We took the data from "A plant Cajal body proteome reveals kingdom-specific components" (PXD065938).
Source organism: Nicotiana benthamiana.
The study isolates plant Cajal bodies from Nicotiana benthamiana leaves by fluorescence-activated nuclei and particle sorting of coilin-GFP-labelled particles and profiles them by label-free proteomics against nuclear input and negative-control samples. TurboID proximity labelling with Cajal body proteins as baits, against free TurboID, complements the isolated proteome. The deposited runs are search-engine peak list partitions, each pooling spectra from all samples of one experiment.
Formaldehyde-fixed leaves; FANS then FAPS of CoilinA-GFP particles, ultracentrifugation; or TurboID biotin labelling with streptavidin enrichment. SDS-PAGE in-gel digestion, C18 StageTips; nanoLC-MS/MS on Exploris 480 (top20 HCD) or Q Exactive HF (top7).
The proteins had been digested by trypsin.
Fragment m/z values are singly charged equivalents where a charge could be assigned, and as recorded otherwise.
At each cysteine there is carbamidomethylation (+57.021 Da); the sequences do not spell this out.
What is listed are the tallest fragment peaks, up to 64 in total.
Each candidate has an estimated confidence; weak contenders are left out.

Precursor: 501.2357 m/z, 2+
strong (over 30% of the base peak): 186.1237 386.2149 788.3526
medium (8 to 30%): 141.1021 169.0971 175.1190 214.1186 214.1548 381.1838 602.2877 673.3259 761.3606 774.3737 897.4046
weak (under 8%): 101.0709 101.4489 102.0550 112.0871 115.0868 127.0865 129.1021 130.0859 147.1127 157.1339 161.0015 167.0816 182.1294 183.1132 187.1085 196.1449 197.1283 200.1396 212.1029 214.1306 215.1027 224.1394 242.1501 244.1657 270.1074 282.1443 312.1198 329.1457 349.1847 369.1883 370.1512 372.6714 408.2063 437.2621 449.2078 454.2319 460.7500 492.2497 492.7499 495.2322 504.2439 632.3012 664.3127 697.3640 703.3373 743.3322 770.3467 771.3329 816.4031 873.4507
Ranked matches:
1) NVDATDPNR	very strong
Molecular formula: C39H64N14O17
Theoretical neutral mass: 1000.4574 Da
Intensity explained: 64%
Backbone bonds with an ion: 5 of 8
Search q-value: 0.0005
Precursor neutral mass: 1000.457 Da
Order taken from the database: N1-V2, T5-D6, P7-N8
Fragment assignments:
ion	m/z
y7+	788.35
a2+	186.12
y3+	386.21
b2+	214.12
y6+	673.33
y1+	175.12
y5+	602.29
b3+	329.15
y7-NH3+	771.33
b3-NH3+	312.12
VD-CO internal	187.11
y3-NH3+	369.19
y7-H2O+	770.35
VD internal	215.10
PN internal	212.10
imm(R-NH3)	112.09